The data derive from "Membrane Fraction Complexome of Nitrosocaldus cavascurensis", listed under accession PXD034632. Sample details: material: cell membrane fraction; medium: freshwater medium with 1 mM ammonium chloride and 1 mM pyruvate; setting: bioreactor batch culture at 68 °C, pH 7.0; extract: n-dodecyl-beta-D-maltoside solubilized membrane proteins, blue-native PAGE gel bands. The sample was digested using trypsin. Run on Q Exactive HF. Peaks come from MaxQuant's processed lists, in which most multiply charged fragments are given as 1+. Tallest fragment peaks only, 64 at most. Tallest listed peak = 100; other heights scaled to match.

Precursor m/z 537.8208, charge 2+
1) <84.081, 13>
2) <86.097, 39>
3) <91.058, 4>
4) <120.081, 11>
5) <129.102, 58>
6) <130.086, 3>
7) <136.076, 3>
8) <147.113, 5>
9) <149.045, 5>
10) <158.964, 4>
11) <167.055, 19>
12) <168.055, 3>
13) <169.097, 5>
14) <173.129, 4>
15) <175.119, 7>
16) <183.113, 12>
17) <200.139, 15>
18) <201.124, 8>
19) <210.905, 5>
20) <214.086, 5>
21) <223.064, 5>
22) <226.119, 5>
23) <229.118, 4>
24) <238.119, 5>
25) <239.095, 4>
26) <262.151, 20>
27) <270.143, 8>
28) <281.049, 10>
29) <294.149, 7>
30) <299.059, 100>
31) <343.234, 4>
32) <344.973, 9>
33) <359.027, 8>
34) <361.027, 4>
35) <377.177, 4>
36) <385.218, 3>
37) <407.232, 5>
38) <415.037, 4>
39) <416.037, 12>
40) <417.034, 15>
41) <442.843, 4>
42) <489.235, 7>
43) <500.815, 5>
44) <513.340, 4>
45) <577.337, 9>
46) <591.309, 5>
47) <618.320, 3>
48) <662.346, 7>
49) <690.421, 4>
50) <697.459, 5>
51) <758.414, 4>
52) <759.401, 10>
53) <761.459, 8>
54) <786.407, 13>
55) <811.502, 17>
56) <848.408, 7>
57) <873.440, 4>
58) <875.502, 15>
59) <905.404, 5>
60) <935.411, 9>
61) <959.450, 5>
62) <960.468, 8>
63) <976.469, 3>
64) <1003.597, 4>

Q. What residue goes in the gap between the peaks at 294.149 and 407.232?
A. It works out to 113.083, which fits leucine or isoleucine (L/I) (residue mass 113.084).

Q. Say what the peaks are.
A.
| m/z | ion |
|---|---|
| 147.113 | y1 |
| 294.149 | y2 |
| 407.232 | y3 |
| 577.337 | y5 |
| 690.421 | y6 |
| 761.459 | y7 |
| 875.502 | y8 |
| 1003.597 | y9 |
| 200.139 | b2 |
| 385.218 | b4 |
| 129.102 | y1-H2O |
| 130.086 | y1-NH3 |
| 343.234 | y3-CH4SO |
| 513.340 | y5-CH4SO |
| 697.459 | y7-CH4SO |
| 811.502 | y8-CH4SO |
| 183.113 | b2-NH3 |
| 84.081 | immonium K-NH3 |
| 86.097 | immonium L/I |

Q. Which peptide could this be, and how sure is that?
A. AKNALGILM[+15.9949]K
Confidence: 0.99

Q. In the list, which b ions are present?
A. b2 and b4.

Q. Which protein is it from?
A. Ammonium transporter (nrgA, A0A2K5ATA7), residues 35 to 44.